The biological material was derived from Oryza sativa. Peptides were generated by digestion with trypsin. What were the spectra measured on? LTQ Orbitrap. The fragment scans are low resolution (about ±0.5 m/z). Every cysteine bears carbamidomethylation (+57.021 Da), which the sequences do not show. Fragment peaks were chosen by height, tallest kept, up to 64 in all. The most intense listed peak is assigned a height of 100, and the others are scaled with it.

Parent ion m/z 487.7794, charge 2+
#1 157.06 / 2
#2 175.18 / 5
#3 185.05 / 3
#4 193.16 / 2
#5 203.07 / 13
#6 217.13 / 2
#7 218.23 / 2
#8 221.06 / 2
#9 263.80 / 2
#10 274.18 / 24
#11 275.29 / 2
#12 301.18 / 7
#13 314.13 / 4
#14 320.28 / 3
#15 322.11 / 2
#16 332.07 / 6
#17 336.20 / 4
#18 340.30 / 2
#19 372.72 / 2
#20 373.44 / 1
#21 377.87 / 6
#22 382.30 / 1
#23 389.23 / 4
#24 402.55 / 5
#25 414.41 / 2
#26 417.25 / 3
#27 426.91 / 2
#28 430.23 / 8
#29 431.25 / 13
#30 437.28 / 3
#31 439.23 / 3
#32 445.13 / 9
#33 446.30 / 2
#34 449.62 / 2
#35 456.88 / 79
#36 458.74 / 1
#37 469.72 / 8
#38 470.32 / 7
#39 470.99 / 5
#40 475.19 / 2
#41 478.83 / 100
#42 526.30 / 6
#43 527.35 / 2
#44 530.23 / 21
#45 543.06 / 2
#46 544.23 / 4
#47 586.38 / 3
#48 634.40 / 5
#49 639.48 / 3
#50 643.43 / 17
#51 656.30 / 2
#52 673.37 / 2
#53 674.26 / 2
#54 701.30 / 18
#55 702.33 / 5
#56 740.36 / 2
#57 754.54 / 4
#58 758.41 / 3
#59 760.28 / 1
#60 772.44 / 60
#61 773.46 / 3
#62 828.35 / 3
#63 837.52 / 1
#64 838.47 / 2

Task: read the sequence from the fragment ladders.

Precursor m/z = 487.7794, charge = 2+, neutral mass = 973.544 Da.

y series | from C-terminus | start H2O + H+ (19.018):
y2 218.23: +199.21 = possibly A + K/Q (order not shown)
y4 431.25: +213.02 = possibly G + R, or N + V (order not shown)
y5 530.23: +98.98 = V
y6 643.43: +113.20 = L/I
y7 772.44: +129.01 = E
Step from the last y ion to MH+: 202.11 = possibly A + M, or D + S, or T + T (order not shown)

b ladder, starting at 1.007 for a proton, read from the N-terminus:
b2 203.07: +202.06 = possibly A + M, or D + S, or T + T (order not shown)
b3 332.07: +129.00 = E
b4 445.13: +113.06 = L/I
b5 544.23: +99.10 = V
b? 828.35: +284.12 = possibly F + H, or H + M(+15.99), or K/Q + R (order not shown)
Subtract the last b ion from the whole peptide (MH+, less water): 128.19 = K/Q

From b 828.35, y 218.23 and the neutral mass: 71.02 = A

Combined: <gap 202.06>ELV<gap 213.02>A(K/Q). These steps give only the mass of each gap. L = Leu or Ile.

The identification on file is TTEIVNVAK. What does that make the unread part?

TT accounts for the 202.06 gap (calc. 202.095).
NV accounts for the 213.02 gap (calc. 213.111).
Calculated mass 973.544 Da; observed 973.544 Da.

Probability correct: 0.99
Marked peaks: 185.05: b2-H2O | 203.07: b2 | 218.23: y2 | 314.13: b3-H2O | 332.07: b3 | 431.25: y4 | 437.28: y8^2+ | 445.13: b4 | 446.30: b4 isotope | 478.83: p-H2O^2+ | 526.30: b5-H2O | 527.35: b5-H2O isotope | 530.23: y5 | 544.23: b5 | 643.43: y6 | 772.44: y7 | 773.46: y7 isotope | 828.35: b8